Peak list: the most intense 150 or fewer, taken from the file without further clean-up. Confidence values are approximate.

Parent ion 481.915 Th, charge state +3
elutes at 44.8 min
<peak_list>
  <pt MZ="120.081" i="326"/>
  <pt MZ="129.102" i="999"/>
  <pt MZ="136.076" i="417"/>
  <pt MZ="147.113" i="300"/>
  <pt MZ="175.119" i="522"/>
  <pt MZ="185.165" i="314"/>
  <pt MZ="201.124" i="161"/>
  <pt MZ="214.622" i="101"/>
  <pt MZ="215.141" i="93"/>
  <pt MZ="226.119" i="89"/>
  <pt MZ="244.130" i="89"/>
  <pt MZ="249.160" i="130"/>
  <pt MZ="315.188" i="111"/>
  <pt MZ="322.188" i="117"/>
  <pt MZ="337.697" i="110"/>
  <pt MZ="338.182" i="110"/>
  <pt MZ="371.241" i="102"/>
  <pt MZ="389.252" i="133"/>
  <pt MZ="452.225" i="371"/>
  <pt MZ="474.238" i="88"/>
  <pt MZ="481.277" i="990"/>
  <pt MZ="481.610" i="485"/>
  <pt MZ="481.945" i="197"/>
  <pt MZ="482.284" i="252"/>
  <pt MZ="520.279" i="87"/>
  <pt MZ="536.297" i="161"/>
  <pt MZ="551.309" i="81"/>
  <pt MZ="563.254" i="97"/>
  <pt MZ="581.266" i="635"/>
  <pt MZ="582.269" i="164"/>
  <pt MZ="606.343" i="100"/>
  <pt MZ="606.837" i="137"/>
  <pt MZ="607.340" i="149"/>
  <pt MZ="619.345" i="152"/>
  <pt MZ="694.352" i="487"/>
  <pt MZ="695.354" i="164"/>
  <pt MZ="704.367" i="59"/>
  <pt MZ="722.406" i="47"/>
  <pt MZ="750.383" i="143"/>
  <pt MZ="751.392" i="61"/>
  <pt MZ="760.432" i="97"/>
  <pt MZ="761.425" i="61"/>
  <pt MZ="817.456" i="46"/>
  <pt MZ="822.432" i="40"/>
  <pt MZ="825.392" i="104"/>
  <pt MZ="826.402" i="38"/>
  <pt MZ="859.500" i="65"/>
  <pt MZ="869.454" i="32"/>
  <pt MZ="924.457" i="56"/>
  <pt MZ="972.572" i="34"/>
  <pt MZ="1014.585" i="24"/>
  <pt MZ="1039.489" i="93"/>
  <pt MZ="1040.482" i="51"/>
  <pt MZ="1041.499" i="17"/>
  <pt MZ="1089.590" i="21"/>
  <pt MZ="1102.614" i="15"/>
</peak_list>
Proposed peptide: LYKDVMLENYR
Confidence: 99%
Modifications: none
Elemental formula: C65H102N16O19S
Calculated mass: 1442.7228 Da
Backbone bonds with an ion: 8 of 10
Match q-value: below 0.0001
Precursor neutral mass: 1442.723 Da
Order not fixed by the main ion series: L1-K3
Annotated peaks: 175.12 y1; 338.18 y2; 452.23 y3; 581.27 y4; 694.35 y5; 825.39 y6; 924.46 y7; 1039.49 y8; 520.28 b4; 619.35 b5; 750.38 b6; 563.25 y4-18; 249.16 a2; 244.13 int. KD; 474.24 int. KDVM; 136.08 imm. Y; 582.27 y4 iso1; 695.35 y5 iso1; 751.39 b6 iso1; 826.40 y6 iso1

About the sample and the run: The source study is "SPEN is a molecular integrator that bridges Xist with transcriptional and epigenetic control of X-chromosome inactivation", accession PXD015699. Sample species: Mus musculus. Sample details: material: nuclear extract; extract: GFP-trap immunoprecipitate. The digesting enzyme was trypsin. Which instrument and fragmentation? Q Exactive HF-X and HCD.